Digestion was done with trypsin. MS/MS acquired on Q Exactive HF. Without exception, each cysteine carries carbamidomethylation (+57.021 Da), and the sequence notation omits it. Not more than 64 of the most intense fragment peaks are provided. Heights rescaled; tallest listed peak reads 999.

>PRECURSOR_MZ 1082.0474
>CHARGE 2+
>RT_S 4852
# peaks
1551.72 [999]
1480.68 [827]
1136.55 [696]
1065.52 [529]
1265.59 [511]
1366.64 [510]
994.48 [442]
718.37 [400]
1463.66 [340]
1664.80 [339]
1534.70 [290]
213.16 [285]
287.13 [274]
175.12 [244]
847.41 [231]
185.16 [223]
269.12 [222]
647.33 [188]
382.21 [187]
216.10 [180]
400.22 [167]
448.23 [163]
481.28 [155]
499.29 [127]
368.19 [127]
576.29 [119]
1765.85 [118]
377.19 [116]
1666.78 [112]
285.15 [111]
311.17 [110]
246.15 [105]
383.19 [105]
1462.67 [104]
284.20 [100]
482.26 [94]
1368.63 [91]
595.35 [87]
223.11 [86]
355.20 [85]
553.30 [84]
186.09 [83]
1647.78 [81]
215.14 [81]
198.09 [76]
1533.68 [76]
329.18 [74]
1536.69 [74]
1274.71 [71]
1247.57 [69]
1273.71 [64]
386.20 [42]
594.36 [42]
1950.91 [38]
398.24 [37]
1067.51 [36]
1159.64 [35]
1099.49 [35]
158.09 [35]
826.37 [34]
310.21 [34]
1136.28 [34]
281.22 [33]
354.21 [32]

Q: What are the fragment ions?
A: y1-NH3 (158.09); y1 (175.12); a2 (185.16); int(AN) (186.09); int(NT-H2O) (198.09); b2 (213.16); int(TL) (215.14); int(NT) (216.10); y2 (246.15); int(ANT-H2O) (269.12); b3 (284.20); int(VAN) (285.15); int(ANT) (287.13); int(NTL-H2O) (311.17); int(NTL) (329.18); y3 (377.19); int(VANT) (386.20); b4 (398.24); int(ANTL) (400.22); y4 (448.23); b5-H2O (481.28); b5-NH3 (482.26); b5 (499.29); y5 (576.29); b6-H2O (594.36); b6-NH3 (595.35); y6 (647.33); y7 (718.37); y8 (847.41); y9 (994.48); y10 (1065.52); y11 (1136.55); y12-H2O (1247.57); y12 (1265.59); y13 (1366.64); y14-H2O (1462.67); y14-NH3 (1463.66); y14 (1480.68); y15-NH3 (1534.70); y15 (1551.72); y16-NH3 (1647.78); y16 (1664.80); y17 (1765.85); y19 (1950.91)

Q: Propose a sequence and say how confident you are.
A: IVANTLANTEAAFEAAQAMAR (very strong)